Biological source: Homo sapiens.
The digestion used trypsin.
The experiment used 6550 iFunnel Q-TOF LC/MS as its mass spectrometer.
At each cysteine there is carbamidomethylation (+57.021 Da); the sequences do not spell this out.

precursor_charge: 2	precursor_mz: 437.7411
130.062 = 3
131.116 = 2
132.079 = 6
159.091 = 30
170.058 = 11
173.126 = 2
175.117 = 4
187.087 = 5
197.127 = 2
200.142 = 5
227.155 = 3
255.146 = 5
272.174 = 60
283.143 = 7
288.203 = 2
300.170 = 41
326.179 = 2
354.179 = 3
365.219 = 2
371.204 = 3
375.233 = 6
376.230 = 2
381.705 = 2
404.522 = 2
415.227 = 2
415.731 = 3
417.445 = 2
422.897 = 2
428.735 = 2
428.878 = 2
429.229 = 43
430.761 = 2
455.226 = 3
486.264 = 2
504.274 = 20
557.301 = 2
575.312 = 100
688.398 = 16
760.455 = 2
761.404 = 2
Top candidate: WLAESIR
Probability correct: 0.99
Molecular formula: C40H63N11O11
Calculated monoisotopic mass: 873.4709 Da
Mass error: -3.7 ppm
Explained intensity: 80%
Cleavages seen: 6 of 6
What each peak is:
130.062 = 3 <?>
131.116 = 2 <?>
132.079 = 6 <?>
159.091 = 30 <imm. W>
170.058 = 11 <?>
173.126 = 2 <?>
175.117 = 4 <y(1)>
187.087 = 5 <?>
197.127 = 2 <?>
200.142 = 5 <?>
227.155 = 3 <?>
255.146 = 5 <?>
272.174 = 60 <a(2)>
283.143 = 7 <?>
288.203 = 2 <y(2)>
300.170 = 41 <b(2)>
326.179 = 2 <?>
354.179 = 3 <?>
365.219 = 2 <?>
371.204 = 3 <b(3)>
375.233 = 6 <y(3)>
376.230 = 2 <?>
381.705 = 2 <?>
404.522 = 2 <?>
415.227 = 2 <?>
415.731 = 3 <?>
417.445 = 2 <?>
422.897 = 2 <?>
428.735 = 2 <precursor-H2O++>
428.878 = 2 <?>
429.229 = 43 <precursor-NH3++>
430.761 = 2 <?>
455.226 = 3 <?>
486.264 = 2 <y(4)-H2O>
504.274 = 20 <y(4)>
557.301 = 2 <y(5)-H2O>
575.312 = 100 <y(5)>
688.398 = 16 <y(6)>
760.455 = 2 <?>
761.404 = 2 <?>